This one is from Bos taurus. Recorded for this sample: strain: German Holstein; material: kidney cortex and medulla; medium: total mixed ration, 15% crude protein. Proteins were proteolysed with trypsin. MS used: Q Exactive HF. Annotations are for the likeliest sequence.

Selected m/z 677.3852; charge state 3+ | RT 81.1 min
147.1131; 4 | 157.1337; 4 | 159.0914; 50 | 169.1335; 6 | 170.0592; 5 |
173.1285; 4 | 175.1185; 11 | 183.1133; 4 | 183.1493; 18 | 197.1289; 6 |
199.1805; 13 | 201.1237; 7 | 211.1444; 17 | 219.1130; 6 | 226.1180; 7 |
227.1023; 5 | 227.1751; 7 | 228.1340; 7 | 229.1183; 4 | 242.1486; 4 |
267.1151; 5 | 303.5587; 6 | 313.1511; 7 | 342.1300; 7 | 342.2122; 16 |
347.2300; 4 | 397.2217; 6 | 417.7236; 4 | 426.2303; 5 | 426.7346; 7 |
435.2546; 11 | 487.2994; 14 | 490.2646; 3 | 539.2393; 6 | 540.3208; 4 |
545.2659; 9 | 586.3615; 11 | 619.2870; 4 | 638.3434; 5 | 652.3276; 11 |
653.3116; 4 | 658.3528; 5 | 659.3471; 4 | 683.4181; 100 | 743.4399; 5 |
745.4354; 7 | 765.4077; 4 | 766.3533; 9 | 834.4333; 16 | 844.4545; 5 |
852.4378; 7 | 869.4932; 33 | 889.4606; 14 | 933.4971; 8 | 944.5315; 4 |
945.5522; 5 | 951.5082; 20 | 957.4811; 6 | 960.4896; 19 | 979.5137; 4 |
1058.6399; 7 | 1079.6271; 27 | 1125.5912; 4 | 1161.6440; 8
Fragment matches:
683.42,y6
159.09,W immonium
869.49,y7
1079.63,y9
951.51,b9
183.15,a2
211.14,b2
834.43,b8-18
342.21,y6^2
487.30,y4
175.12,y1
586.36,y5
435.25,y7^2
652.33,b6
1161.64,b11
933.50,b9-18
313.15,internal PQS
426.73,y7-17^2
226.12,internal PQ
201.12,internal LS
852.44,b8
745.44,y13-18^2
197.13,internal VP
397.22,internal PIW
169.13,internal VP-28
539.24,internal PQSPE
426.23,b4
227.10,internal PE
173.13,internal LS-28
183.11,internal LS-18
540.32,y9^2
242.15,internal LQ
765.41,b7
Sequence: LPQSPELSVPIWPVLQAR
Est. probability: 99%
Chemical formula: C95H152N24O25 | Error: -1.1 ppm | Explained intensity: 71% | Bonds covered: 11 of 17 | Source protein: Protein deacetylase HDAC6 (HDAC6, A0A3Q1MFK1) | Position in protein: 554-571 | Order not fixed by the main ion series: L1-P2, Q3-S4, P5-E6, P10-I11, L15-A17